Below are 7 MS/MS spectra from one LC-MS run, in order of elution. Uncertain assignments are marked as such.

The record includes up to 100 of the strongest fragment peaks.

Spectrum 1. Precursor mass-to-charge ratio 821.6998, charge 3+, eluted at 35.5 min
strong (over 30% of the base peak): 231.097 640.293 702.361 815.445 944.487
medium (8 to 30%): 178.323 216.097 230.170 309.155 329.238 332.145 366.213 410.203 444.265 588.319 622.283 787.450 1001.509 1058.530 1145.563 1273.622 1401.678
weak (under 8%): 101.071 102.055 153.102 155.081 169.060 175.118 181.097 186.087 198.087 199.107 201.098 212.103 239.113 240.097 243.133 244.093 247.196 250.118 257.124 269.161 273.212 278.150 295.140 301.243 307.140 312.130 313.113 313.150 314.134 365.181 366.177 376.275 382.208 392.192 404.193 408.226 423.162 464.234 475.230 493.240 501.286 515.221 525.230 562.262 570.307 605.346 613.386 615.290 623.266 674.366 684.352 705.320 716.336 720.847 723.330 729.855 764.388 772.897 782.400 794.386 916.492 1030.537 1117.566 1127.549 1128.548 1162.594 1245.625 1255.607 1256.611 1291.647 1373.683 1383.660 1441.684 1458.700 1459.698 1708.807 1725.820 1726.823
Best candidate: [TMT6plex]-VDGSNLEGGSQQGPST[Phospho]PPNTPD [0.80]; [TMT6plex]-VDGSNLEGGSQQGPS[Phospho]TPPNTPD [0.20]
These differ only in where the modification sits.
Peaks accounted for (best match): 231.097 (y2); 332.145 (y3); 640.293 (y6); 329.238 (b1); 444.265 (b2); 501.286 (b3); 588.319 (b4); 702.361 (b5); 815.445 (b6); 944.487 (b7); 1001.509 (b8); 1058.530 (b9); 1145.563 (b10); 1273.622 (b11); 1401.678 (b12); 1458.700 (b13); 314.134 (y3-H2O); 525.230 (y5-H2O); 622.283 (y6-H2O); 623.266 (y6-NH3); 723.330 (y7-H3PO4); 570.307 (b4-H2O); 684.352 (b5-H2O); 1127.549 (b10-H2O); 1255.607 (b11-H2O); 1383.660 (b12-H2O); 1441.684 (b13-NH3); 1725.820 (b16-H3PO4); 301.243 (a1); 674.366 (a5); 787.450 (a6); 916.492 (a7); 1030.537 (a9); 1117.566 (a10); 1245.625 (a11); 1373.683 (a12); 155.081 (internal-GP); 181.097 (internal-TP-H2O); 186.087 (internal-QG); 198.087 (internal-SQ-H2O); 199.107 (internal-TP); 212.103 (internal-PN); 216.097 (internal-SQ); 243.133 (internal-LE); 244.093 (internal-EGG); 257.124 (internal-QQ); 295.140 (internal-PNT-H2O); 309.155 (internal-PPN); 313.150 (internal-PNT); 410.203 (internal-PPNT); 101.071 (immonium Q); 102.055 (immonium E); 230.170 (cleaved tag); 1128.548 (b10-H2O M+1); 1256.611 (b11-H2O M+1); 1459.698 (b13 M+1); 1726.823 (b16-H3PO4 M+1)

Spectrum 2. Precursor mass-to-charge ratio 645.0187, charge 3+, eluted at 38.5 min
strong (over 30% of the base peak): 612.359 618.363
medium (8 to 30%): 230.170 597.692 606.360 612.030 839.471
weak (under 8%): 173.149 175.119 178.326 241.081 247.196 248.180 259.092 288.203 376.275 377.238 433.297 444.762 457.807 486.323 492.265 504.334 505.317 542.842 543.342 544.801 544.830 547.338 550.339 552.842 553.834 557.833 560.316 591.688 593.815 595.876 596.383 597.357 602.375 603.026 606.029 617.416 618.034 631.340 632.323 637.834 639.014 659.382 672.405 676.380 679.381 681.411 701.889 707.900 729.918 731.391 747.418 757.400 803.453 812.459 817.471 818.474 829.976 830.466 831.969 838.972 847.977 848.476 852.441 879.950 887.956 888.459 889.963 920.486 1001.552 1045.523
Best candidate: [TMT6plex]-FN[Deamidated]GT[Phospho]VK[TMT6plex]AENGK[TMT6plex] [0.90]
Peaks accounted for: 376.275 (y1); 433.297 (y2); 547.338 (y3); 676.380 (y4); 747.418 (y5); 552.842 (y6(2+)); 602.375 (y7(2+)); 377.238 (b1); 492.265 (b2); 593.815 (b6(2+)); 672.405 (y9-H3PO4(2+)); 729.918 (y10-H3PO4(2+)); 632.323 (b4-H3PO4); 731.391 (b5-H3PO4); 544.830 (b6-H3PO4(2+)); 701.889 (b9-H3PO4(2+)); 612.359 (parent-H3PO4(3+)); 639.014 (parent-H2O(3+)); 230.170 (cleaved tag)

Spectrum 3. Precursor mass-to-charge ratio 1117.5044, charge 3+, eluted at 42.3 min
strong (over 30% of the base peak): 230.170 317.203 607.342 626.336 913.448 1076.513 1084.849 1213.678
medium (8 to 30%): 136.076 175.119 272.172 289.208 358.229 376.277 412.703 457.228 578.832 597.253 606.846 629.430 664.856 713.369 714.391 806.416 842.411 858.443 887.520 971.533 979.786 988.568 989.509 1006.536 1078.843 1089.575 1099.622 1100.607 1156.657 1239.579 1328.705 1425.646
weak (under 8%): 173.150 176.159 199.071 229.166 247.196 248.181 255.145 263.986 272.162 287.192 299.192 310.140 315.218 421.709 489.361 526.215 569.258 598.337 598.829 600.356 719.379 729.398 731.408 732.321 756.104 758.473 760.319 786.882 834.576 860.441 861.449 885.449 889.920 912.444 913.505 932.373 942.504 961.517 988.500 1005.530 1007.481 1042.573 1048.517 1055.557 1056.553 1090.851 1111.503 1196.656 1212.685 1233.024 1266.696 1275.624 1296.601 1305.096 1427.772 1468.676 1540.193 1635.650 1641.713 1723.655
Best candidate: [TMT6plex]-SPPDSEAYYGETDS[Phospho]DVDGPATQ[Deamidated]EK[TMT6plex]PR [0.90]
Peaks accounted for: 175.119 (y1); 272.172 (y2); 629.430 (y3); 315.218 (y3(2+)); 758.473 (y4); 887.520 (y5); 988.568 (y6); 1156.657 (y8); 578.832 (y8(2+)); 1213.678 (y9); 607.342 (y9(2+)); 1328.705 (y10); 664.856 (y10(2+)); 1427.772 (y11); 714.391 (y11(2+)); 317.203 (b1); 626.336 (b4); 713.369 (b5); 842.411 (b6); 913.448 (b7); 1076.513 (b8); 1239.579 (b9); 1296.601 (b10); 1425.646 (b11); 1641.713 (b13); 255.145 (y2-NH3); 971.533 (y6-NH3); 1042.573 (y7-NH3); 1196.656 (y9-NH3); 598.337 (y9-H2O(2+)); 598.829 (y9-NH3(2+)); 806.416 (y13-H3PO4(2+)); 1007.481 (y17-H3PO4(2+)); 1468.676 (y25-H3PO4(2+)); 289.208 (a1); 885.449 (a7); 1048.517 (a8); 1084.849 (parent-H3PO4(3+)); 1111.503 (parent-H2O(3+)); 310.140 (internal-PPD); 526.215 (internal-PPDSE); 597.253 (internal-PPDSEA); 136.076 (immonium Y); 230.170 (cleaved tag)

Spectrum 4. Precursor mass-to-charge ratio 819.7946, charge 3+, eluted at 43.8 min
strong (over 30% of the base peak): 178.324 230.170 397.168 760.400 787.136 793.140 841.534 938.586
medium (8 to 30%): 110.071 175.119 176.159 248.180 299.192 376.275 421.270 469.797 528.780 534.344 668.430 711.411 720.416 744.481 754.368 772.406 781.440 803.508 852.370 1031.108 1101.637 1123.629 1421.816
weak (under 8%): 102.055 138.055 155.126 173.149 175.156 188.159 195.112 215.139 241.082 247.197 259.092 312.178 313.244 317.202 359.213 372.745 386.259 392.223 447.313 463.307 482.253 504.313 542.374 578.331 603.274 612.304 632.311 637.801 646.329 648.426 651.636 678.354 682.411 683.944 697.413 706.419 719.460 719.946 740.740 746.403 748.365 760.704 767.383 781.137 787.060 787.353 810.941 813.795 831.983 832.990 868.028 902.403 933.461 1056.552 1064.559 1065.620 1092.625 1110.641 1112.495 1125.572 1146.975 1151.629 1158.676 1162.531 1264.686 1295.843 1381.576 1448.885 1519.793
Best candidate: [TMT6plex]-S[Phospho]PTGAQ[Deamidated]PAAAK[TMT6plex]PPPLSAK[TMT6plex] [0.90]
Peaks accounted for: 376.275 (y1); 447.313 (y2); 534.344 (y3); 744.481 (y5); 372.745 (y5(2+)); 841.534 (y6); 421.270 (y6(2+)); 938.586 (y7); 469.797 (y7(2+)); 1295.843 (y8); 648.426 (y8(2+)); 683.944 (y9(2+)); 719.460 (y10(2+)); 803.508 (y12(2+)); 868.028 (y13(2+)); 1031.108 (y17(2+)); 397.168 (b1); 852.370 (b6); 1162.531 (b10); 1519.793 (b11); 760.400 (b11(2+)); 1064.559 (b10-H3PO4); 1421.816 (b11-H3PO4); 711.411 (b11-H3PO4(2+)); 787.136 (parent-H3PO4(3+)); 813.795 (parent-H2O(3+)); 195.112 (internal-PP); 668.430 (internal-PAAAK[TMT6plex]); 230.170 (cleaved tag)

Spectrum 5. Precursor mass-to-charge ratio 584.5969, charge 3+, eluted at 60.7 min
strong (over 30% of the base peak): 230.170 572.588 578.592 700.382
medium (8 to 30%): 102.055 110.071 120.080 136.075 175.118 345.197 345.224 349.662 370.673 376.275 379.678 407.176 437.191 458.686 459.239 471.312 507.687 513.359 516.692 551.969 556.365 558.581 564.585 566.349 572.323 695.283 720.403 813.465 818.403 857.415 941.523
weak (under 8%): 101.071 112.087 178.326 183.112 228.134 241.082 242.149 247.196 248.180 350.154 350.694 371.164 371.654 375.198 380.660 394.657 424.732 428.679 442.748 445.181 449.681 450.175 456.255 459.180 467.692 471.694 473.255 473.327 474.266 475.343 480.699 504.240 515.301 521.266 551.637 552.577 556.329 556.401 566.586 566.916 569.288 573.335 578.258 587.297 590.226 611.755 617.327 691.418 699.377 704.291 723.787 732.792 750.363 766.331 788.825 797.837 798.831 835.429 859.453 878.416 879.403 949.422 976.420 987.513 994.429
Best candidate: [TMT6plex]-DQGGYEDFVEGLR and a calcium ion in place of two protons (+37.947 Da), position not fixed by the fragments [0.90]
Peaks accounted for: 175.118 (y1); 345.224 (y3); 474.266 (y4); 573.335 (y5); 720.403 (y6); 437.191 (y7(2+)); 611.755 (y10(2+)); 704.291 (y12(2+)); 345.197 (b1); 473.255 (b2); 587.297 (b4); 750.363 (b5); 879.403 (b6); 456.255 (y4-H2O); 428.679 (y7-NH3(2+)); 695.283 (y12-H2O(2+)); 569.288 (b4-H2O); 578.592 (parent-H2O(3+)); 101.071 (immonium Q); 102.055 (immonium E); 112.087 (immonium R-NH3); 120.080 (immonium F); 136.075 (immonium Y); 230.170 (cleaved tag)

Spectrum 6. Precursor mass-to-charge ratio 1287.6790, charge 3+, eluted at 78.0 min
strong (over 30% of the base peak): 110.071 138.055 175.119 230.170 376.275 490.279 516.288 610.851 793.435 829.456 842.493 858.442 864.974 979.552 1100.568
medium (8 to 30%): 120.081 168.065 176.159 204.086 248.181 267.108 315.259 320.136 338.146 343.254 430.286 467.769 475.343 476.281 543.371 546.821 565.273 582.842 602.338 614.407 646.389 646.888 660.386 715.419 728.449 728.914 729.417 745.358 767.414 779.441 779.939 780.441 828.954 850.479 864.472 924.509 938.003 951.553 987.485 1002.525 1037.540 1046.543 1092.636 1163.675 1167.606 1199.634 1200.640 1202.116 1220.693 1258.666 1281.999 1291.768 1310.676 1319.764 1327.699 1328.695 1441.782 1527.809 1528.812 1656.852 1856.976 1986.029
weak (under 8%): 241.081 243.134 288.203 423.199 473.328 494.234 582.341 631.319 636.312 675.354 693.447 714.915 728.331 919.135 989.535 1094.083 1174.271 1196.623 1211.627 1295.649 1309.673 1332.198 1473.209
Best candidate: [TMT6plex]-LSLANNHLAGVHEAAFESLESLQVLELNDNNLR picked at isotope +1 [0.99]
Peaks accounted for: 175.119 (y1); 288.203 (y2); 516.288 (y4); 631.319 (y5); 745.358 (y6); 858.442 (y7); 987.485 (y8); 1100.568 (y9); 1199.634 (y10); 1327.699 (y11); 1527.809 (y13); 1656.852 (y14); 1856.976 (y16); 1986.029 (y17); 343.254 (b1); 430.286 (b2); 543.371 (b3); 614.407 (b4); 728.449 (b5); 842.493 (b6); 979.552 (b7); 490.279 (b7(2+)); 1092.636 (b8); 546.821 (b8(2+)); 1163.675 (b9); 582.341 (b9(2+)); 1220.693 (b10); 610.851 (b10(2+)); 1319.764 (b11); 660.386 (b11(2+)); 728.914 (b12(2+)); 793.435 (b13(2+)); 828.954 (b14(2+)); 864.472 (b15(2+)); 938.003 (b16(2+)); 1002.525 (b17(2+)); 728.331 (y6-NH3); 1309.673 (y11-H2O); 1310.676 (y11-NH3); 602.338 (b10-NH3(2+)); 1037.540 (b18-NH3(2+)); 1094.083 (b19-NH3(2+)); 1202.116 (b21-NH3(2+)); 315.259 (a1); 951.553 (a7); 1291.768 (a11); 243.134 (internal-LE); 267.108 (internal-HE); 320.136 (internal-HEA-H2O); 338.146 (internal-HEA); 423.199 (internal-GVHE); 110.071 (immonium H); 120.081 (immonium F); 230.170 (cleaved tag); 582.842 (b9(2+) M+1); 729.417 (b12(2+) M+1); 829.456 (b14(2+) M+1); 864.974 (b15(2+) M+1); 1200.640 (y10 M+1); 1328.695 (y11 M+1); 1528.812 (y13 M+1)

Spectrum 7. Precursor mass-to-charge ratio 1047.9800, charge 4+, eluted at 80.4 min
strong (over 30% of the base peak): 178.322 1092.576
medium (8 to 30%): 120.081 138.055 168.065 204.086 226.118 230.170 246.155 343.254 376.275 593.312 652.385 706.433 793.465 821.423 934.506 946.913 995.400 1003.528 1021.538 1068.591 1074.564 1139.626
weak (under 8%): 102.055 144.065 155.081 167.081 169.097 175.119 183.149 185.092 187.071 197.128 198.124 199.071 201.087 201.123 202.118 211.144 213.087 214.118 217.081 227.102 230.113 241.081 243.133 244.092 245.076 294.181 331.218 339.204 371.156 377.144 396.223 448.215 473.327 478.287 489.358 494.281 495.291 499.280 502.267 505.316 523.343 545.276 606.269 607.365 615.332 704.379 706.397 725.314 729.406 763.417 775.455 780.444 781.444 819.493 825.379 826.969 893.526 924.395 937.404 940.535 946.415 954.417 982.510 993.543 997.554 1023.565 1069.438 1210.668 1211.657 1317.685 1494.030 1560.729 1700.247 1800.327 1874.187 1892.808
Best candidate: [TMT6plex]-YTLVSFGAAAGTGTEEEDGIPPTSES[Phospho]ELDEETFSDAR picked at isotope +1 [0.45]; [TMT6plex]-YTLVSFGAAAGTGTEEEDGIPPTS[Phospho]ESELDEETFSDAR picked at isotope +1 [0.30]; [TMT6plex]-YTLVSFGAAAGTGTEEEDGIPPT[Phospho]SESELDEETFSDAR picked at isotope +1 [0.15]
These differ only in where the modification sits.
Peaks accounted for (best match): 175.119 (y1); 246.155 (y2); 448.215 (y4); 825.379 (y7); 954.417 (y8); 1069.438 (y9); 995.400 (y17(2+)); 924.395 (y35(4+)); 494.281 (b2); 607.365 (b3); 706.433 (b4); 793.465 (b5); 940.535 (b6); 997.554 (b7); 1068.591 (b8); 1139.626 (b9); 1210.668 (b10); 946.415 (y17-H3PO4(2+)); 775.455 (b5-H2O); 102.055 (immonium E); 120.081 (immonium F); 230.170 (cleaved tag); 946.913 (y17-H3PO4(2+) M+1)

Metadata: Sample source (organism): Mus musculus. The sample: strain: C57BL/6J; material: quadriceps muscle; extract: TiO2 phosphopeptide enrichment (acetyl-lysine flow-through); sex: female; mixed groups: young, aged, aged + Corylin, pooled reference. The digesting enzyme was trypsin. Mass spectrometer: Orbitrap Fusion Lumos.